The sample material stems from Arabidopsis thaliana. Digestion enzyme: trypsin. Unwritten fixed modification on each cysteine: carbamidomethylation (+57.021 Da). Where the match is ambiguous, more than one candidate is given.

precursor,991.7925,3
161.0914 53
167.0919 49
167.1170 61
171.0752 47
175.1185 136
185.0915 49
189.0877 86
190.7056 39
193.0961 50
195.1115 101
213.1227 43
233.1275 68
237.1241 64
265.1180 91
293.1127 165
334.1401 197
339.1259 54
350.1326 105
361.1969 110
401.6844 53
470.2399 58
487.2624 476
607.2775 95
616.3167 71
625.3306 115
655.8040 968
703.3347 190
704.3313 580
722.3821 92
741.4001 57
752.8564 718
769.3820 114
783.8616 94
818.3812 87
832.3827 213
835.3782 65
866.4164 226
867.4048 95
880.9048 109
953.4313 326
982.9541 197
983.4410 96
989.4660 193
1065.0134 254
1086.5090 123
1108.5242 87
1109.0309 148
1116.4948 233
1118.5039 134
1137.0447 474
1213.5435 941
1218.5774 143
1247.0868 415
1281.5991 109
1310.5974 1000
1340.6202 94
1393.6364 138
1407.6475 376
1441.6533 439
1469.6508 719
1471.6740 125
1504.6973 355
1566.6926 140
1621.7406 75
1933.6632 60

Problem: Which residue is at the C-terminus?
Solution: The residue is arginine (R).

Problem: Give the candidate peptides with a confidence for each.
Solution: STYEGYGSPIREEPPPPYSYSEPQSR
ID confidence: 99%
Other candidates: none close

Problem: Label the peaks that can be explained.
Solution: 175.1185 -> y1; 487.2624 -> y4; 703.3347 -> y6; 953.4313 -> y8; 1116.4948 -> y9; 1213.5435 -> y10; 607.2775 -> y10^2+; 1310.5974 -> y11; 655.8040 -> y11^2+; 1407.6475 -> y12; 704.3313 -> y12^2+; 1504.6973 -> y13; 752.8564 -> y13^2+; 1065.0134 -> y18^2+; 1108.5242 -> y19^2+; 1137.0447 -> y20^2+; 1218.5774 -> y21^2+; 1247.0868 -> y22^2+; 189.0877 -> b2; 1340.6202 -> b12; 1469.6508 -> b13; 1566.6926 -> b14; 783.8616 -> b14^2+; 832.3827 -> b15^2+; 880.9048 -> b16^2+; 470.2399 -> y4-17; 171.0752 -> b2-18; 334.1401 -> b3-18; 161.0914 -> a2; 1441.6533 -> a13; 167.1170 -> internal-PP-28; 185.0915 -> internal-SP; 195.1115 -> internal-PP; 237.1241 -> internal-TY-28; 265.1180 -> internal-TY; 293.1127 -> internal-YE; 350.1326 -> internal-YEG; 625.3306 -> internal-PIREE; 722.3821 -> internal-PIREEP; 1109.0309 -> y19^2+ M+1

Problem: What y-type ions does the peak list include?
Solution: y1, y4, y6, y8, y9, y10, y11, y12, y13, y18, y19, y20, y21 and y22.

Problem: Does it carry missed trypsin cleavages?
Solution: 1, after R11.